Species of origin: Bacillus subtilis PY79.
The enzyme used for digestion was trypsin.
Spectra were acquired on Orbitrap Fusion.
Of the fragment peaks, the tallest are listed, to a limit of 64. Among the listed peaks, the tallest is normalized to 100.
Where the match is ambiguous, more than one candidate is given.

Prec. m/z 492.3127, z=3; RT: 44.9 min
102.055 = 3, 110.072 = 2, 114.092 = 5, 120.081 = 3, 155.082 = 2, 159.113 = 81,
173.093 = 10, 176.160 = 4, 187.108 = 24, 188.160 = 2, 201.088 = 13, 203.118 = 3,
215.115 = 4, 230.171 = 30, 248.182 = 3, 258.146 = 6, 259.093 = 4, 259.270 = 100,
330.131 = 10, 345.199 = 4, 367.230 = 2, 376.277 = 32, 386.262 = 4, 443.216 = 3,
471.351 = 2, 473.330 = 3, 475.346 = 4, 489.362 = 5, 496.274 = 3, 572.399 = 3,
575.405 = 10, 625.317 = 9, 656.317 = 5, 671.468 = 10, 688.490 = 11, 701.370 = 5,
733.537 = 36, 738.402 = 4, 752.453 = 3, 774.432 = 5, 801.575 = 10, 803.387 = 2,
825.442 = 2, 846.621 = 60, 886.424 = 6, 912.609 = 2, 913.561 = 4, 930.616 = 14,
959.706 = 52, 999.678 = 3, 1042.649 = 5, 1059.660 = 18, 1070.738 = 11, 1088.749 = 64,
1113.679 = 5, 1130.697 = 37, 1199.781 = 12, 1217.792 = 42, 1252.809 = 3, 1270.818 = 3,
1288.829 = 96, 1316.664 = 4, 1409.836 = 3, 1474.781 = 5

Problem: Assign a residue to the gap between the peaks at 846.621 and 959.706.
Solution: Gap of 113.085 observed, consistent with residue mass 113.084 for leucine or isoleucine (L/I).

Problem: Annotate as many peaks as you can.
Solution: 102.055 (imm E); 159.113 (a2); 173.093 (int(AE-CO)); 187.108 (b2); 201.088 (int(AE)); 230.171 (whole tag); 258.146 (b3); 259.093 (int(EE)); 330.131 (int(AEE)); 376.277 (y1); 443.216 (int(AEEI)); 471.351 (int(IK(+229.16))); 733.537 (y2); 846.621 (y3); 959.706 (y4); 1070.738 (y5-H2O); 1088.749 (y5); 1199.781 (y6-H2O); 1217.792 (y6); 1270.818 (y7-H2O); 1288.829 (y7)

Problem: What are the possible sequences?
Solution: SVAEEIIK(+229.16)K(+229.16) (near certain, 99%)

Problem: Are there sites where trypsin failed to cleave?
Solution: The peptide has 1, after K8.